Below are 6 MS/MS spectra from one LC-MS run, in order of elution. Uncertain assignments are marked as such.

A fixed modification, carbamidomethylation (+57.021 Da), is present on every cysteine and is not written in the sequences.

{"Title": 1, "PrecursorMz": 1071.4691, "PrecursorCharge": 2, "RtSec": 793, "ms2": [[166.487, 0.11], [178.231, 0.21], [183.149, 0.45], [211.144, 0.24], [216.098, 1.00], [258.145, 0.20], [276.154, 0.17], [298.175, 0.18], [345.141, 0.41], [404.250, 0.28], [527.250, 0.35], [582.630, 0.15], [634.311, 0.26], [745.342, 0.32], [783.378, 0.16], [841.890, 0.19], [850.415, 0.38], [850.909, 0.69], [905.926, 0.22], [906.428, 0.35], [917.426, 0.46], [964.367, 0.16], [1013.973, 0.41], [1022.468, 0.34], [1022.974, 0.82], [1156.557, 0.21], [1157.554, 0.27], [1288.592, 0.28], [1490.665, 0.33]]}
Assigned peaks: 276.154 = y2 +EK, 404.250 = y3 +K, 216.098 = b2 +SQ, 345.141 = b3 +E, 258.145 = y2-18, 917.426 = y8-98, 1288.592 = y11-98, 745.342 = y13-98(2+), 850.415 = y15-98(2+), 1022.468 = prec-98(2+), 183.149 = PI-28 internal, 211.144 = PI internal, 298.175 = PIS internal, 1022.974 = prec-98(2+) M+1
Sequence: SQEPISNDQKVS(ph)DDDKEK
Estimated probability: 0.85
Competing matches: -
Modifications: phosphorylation on S12; Protein match: Protein LYRIC (Mtdh, Q80WJ7); Organism: Mus musculus; Neutral mass: 2140.924 Da

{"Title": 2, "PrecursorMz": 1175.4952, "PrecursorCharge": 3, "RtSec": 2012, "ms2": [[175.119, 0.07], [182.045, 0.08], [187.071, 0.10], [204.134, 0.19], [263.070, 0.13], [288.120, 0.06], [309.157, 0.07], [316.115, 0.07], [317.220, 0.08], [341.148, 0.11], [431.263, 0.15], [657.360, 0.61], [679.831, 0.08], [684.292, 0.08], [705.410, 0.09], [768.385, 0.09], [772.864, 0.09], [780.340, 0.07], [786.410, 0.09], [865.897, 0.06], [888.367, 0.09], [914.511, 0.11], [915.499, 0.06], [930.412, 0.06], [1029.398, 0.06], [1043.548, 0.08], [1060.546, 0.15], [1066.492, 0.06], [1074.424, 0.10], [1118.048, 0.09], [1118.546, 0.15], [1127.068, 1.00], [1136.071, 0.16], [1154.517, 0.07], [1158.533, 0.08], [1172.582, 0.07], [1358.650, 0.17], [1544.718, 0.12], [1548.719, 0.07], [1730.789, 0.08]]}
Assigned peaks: 204.134 = y2 +GK, 317.220 = y3 +L, 431.263 = y4 +N, 657.360 = y6 +PE, 786.410 = y7 +E, 914.511 = y8 +K, 1043.548 = y9 +E, 1172.582 = y10 +E, 1358.650 = y12 +GE, 679.831 = y12(2+), 1544.718 = y14 +GE, 772.864 = y14(2+), 1730.789 = y16 +GE, 865.897 = y16(2+), 930.412 = y17(2+) +E, 263.070 = b2 +DM(ox), 768.385 = y7-18, 187.071 = DA internal, 288.120 = ETG internal, 316.115 = DAE internal, 341.148 = PEN internal
Sequence: DM(ox)KGGQDDDDAETGLTEGEGEGEEEKEPENLGK
Estimated probability: 0.90
Competing matches: -
Modifications: oxidation on M2; Neutral mass: 3523.464 Da

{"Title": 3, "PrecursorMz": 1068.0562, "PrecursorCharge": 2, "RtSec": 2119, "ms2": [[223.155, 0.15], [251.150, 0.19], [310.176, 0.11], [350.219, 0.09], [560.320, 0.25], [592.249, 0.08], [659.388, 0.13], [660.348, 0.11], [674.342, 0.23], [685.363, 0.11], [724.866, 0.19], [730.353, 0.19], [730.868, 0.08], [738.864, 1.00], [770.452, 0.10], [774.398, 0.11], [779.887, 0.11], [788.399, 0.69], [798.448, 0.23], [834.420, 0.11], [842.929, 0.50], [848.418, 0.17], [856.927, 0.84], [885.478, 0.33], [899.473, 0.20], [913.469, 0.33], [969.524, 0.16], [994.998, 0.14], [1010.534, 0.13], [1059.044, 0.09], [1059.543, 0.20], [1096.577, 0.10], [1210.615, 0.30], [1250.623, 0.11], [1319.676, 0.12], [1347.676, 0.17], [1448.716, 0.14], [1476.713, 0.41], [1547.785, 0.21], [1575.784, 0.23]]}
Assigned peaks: 310.176 = y2 +YK, 560.320 = y4 +HI, 659.388 = y5 +V, 1250.623 = y10, 1010.534 = y17(2+), 685.363 = b6, 798.448 = b7 +L, 885.478 = b8 +S, 1096.577 = b10 +PN, 1210.615 = b11 +N, 1347.676 = b12 +H, 674.342 = b12(2+), 1476.713 = b13 +E, 738.864 = b13(2+), 1575.784 = b14 +V, 788.399 = b14(2+), 856.927 = b15(2+) +H, 913.469 = b16(2+) +I, 994.998 = b17(2+) +Y, 730.353 = b13-17(2+), 779.887 = b14-17(2+), 848.418 = b15-17(2+), 770.452 = a7, 1319.676 = a12, 1448.716 = a13, 1547.785 = a14, 1059.044 = prec-18(2+), 1059.543 = prec-17(2+), 223.155 = HI-28 internal, 251.150 = HI internal, 350.219 = VHI internal, 592.249 = PNNHE internal
Sequence: DRTQIALSPNNHEVHIYK
Estimated probability: 0.99
Competing matches: -
Modifications: none; Neutral mass: 2134.098 Da

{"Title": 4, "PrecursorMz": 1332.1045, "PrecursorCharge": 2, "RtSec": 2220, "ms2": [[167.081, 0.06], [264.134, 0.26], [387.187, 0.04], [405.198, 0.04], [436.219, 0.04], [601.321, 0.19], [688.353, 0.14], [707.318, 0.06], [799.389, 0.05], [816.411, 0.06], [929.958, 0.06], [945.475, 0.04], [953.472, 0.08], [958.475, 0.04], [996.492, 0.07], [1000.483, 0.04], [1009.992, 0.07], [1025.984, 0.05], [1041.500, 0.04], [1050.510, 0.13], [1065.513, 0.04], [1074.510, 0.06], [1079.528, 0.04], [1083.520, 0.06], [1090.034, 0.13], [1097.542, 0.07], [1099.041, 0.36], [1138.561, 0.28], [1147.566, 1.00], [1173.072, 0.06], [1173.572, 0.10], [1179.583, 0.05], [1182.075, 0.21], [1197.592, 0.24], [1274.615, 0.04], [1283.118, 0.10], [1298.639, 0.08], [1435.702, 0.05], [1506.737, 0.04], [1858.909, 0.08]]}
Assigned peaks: 405.198 = y3 +EEK, 601.321 = y5 +PV, 688.353 = y6 +S, 816.411 = y7 +Q, 953.472 = y8 +H, 1197.592 = y10 +PF, 1298.639 = y11 +T, 1435.702 = y12 +H, 1506.737 = y13 +A, 1858.909 = y17, 929.958 = y17(2+), 958.475 = y18(2+) +G, 1050.510 = y20(2+) +PS, 1099.041 = y21(2+) +P, 1147.566 = y22(2+) +P, 387.187 = y3-18, 799.389 = y7-17, 1083.520 = y9-17, 1179.583 = y10-18, 1041.500 = y20-18(2+), 1090.034 = y21-18(2+), 1138.561 = y22-18(2+), 1182.075 = y23-98(2+), 707.318 = b8-98, 1283.118 = prec-98(2+), 436.219 = PPPSG internal
Sequence: MAS(ph)PPPSGPPSAAHTPFHQSPVEEK
Estimated probability: 0.95
Competing matches: MASPPPS(ph)GPPSAAHTPFHQSPVEEK [0.05]
Too few site-determining ions to place the modification firmly.
Modifications: phosphorylation on S3; Protein match: Microtubule-associated protein 1A (Map1a, Q9QYR6); Organism: Mus musculus; Neutral mass: 2662.194 Da

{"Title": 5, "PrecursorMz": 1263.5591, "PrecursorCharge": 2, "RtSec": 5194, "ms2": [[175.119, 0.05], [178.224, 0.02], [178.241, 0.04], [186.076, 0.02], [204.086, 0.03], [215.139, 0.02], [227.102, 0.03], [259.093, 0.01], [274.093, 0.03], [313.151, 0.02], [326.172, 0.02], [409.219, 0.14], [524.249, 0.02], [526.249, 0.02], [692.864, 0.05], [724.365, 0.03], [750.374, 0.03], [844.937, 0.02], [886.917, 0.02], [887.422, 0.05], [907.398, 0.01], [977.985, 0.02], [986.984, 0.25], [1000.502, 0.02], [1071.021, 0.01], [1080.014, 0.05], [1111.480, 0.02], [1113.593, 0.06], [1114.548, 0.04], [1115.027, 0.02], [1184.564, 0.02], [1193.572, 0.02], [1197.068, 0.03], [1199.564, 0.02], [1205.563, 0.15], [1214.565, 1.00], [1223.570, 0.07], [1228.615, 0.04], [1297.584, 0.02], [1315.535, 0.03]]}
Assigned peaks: 175.119 = y1 +R, 409.219 = y3 +AY, 524.249 = y4 +D, 724.365 = y6 +SI, 887.422 = y7 +Y, 1000.502 = y8 +L, 1113.593 = y9 +L, 1228.615 = y10 +D, 692.864 = y11(2+) +R, 750.374 = y12(2+) +D, 886.917 = y15(2+) +GSE, 986.984 = y17(2+) +SL, 1080.014 = y19(2+) +AD, 977.985 = y17-18(2+), 1071.021 = y19-18(2+), 1114.548 = y20-98(2+), 1315.535 = b13-98, 1214.565 = prec-98(2+)
Sequence: AES(ph)ADSLGSEDRDLLYSIDAYR
Estimated probability: 0.98
Competing matches: -
Modifications: phosphorylation on S3; Protein match: Anillin (Anln, Q8K298); Organism: Mus musculus; Neutral mass: 2525.104 Da

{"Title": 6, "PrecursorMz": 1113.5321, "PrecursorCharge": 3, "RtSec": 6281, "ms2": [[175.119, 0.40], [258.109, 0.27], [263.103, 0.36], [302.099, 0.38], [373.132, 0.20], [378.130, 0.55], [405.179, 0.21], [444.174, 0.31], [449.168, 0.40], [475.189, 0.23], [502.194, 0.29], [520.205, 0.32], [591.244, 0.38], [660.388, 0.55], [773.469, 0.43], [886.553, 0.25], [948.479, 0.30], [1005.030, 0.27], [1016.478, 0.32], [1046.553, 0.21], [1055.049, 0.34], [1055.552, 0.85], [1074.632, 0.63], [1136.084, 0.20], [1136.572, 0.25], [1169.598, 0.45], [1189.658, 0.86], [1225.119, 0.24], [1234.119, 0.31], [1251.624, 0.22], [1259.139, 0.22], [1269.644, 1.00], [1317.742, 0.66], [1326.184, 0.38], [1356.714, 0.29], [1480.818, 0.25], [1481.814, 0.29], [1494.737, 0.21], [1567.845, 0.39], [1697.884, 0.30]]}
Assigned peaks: 175.119 = y1 +R, 660.388 = y5, 773.469 = y6 +I, 886.553 = y7 +L, 1074.632 = y9 +ST, 1189.658 = y10 +D, 1317.742 = y11 +K, 1480.818 = y12 +Y, 1567.845 = y13 +S, 405.179 = b4, 520.205 = b5 +D, 591.244 = b6 +A, 1055.049 = y18-98(2+), 502.194 = b5-18, 302.099 = DDA internal, 378.130 = FDD internal, 449.168 = AFDD internal, 1055.552 = y18-98(2+) M+1, 1481.814 = y12 M+1
Sequence: AAFDDAIAELDTLS(ph)EESYKDSTLIMQLLR
Estimated probability: 0.60
Competing matches: AAFDDAIAELDT(ph)LSEESYKDSTLIMQLLR [0.30]
Too few site-determining ions to place the modification firmly.
Protein match: 14-3-3 protein epsilon (Ywhae, P62259); Organism: Mus musculus; Neutral mass: 3337.574 Da

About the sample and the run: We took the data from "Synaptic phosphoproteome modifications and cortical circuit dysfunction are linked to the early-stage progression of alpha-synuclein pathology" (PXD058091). The origin of the sample is Mus musculus. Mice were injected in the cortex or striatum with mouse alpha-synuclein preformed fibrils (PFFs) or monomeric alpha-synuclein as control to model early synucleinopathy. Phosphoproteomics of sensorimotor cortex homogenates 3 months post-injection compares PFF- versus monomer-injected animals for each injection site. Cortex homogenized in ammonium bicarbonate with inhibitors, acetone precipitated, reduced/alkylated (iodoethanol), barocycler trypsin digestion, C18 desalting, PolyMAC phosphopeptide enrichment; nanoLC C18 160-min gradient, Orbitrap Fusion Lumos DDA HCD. Proteins were digested with trypsin. Instrument used: Orbitrap Fusion Lumos. Fragmentation used: HCD.